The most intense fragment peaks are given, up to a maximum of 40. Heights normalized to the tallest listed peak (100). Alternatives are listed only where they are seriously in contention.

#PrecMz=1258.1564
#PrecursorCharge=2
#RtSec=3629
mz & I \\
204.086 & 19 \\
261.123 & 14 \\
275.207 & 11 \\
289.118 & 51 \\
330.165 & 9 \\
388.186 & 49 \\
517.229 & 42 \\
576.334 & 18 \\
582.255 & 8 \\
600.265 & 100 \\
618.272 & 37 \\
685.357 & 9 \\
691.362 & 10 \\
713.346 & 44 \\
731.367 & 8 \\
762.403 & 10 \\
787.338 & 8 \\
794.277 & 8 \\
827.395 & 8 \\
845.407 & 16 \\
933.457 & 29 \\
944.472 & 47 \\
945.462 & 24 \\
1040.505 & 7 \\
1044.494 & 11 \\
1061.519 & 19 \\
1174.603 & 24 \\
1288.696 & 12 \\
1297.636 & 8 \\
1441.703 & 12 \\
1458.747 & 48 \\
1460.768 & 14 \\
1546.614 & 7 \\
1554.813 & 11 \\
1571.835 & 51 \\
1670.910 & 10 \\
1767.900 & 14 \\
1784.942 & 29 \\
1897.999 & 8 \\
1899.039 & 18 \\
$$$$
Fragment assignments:
275.207 y2
576.334 y5
691.362 y6
762.403 y7
933.457 y9
1061.519 y10
1174.603 y11
1458.747 y14
1571.835 y15
1670.910 y16
1784.942 y17
289.118 b2
388.186 b3
517.229 b4
618.272 b5
731.367 b6
845.407 b7
944.472 b8
1044.494 y10-NH3
1554.813 y15-NH3
1767.900 y17-NH3
600.265 b5-H2O
713.346 b6-H2O
827.395 b7-H2O
261.123 a2
330.165 internal-VET
Candidate peptides:
  [Delta:H(2)C(2)]-FDVETINVLGNIIQGNADSVDKK | highly likely
Calculated mass: 2514.2966 Da
Mass error: +0.7 ppm
Matched intensity: 82%
Taxon: Drosophila melanogaster

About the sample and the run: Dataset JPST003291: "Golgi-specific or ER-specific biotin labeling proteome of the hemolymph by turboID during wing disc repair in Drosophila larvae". Source organism: Drosophila melanogaster. The sample: material: larval hemolymph; genotype: fat body Mgat2-V5-TurboID (Golgi-targeted); treatment: wing disc ablation. Enzyme: trypsin. Fragmentation by HCD; spectra measured on Q Exactive.